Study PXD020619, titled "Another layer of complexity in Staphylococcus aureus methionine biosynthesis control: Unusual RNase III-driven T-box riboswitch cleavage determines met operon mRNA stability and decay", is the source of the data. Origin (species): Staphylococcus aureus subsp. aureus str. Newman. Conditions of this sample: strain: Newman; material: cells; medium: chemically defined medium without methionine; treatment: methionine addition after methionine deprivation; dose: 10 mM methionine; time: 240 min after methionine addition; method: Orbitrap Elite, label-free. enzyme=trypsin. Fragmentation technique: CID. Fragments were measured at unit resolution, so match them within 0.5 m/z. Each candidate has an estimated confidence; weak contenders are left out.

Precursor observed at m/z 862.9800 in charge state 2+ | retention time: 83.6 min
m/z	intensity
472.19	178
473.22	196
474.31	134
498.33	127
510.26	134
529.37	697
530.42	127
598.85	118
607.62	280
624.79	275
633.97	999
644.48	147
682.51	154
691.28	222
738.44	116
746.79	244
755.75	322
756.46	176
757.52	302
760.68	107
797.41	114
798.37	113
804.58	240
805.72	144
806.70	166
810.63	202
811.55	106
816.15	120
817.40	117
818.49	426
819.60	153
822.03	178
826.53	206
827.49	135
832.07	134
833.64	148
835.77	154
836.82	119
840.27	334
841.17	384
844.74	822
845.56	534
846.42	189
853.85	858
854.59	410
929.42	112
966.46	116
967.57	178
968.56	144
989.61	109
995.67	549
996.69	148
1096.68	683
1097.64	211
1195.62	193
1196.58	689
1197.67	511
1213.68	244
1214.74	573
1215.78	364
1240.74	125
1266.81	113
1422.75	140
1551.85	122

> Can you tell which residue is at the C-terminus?
That is arginine (R).

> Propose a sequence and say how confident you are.
#1 LTEDGLTHTLDIIKR (high, 99%)

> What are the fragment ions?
[(529.37, "y4"), (644.48, "y5 +D"), (757.52, "y6 +L"), (995.67, "y8 +HT"), (1096.68, "y9 +T"), (1266.81, "y11 +GL"), (633.97, "y11++"), (755.75, "y13++ +ED"), (806.70, "y14++ +T"), (1196.58, "b11"), (598.85, "b11++"), (1422.75, "b13 +II"), (498.33, "b5-H2O or y8++"), (853.85, "precursor-H2O++"), (530.42, "y4 iso1"), (996.69, "y8 iso1"), (1097.64, "y9 iso1"), (1197.67, "b11 iso1")]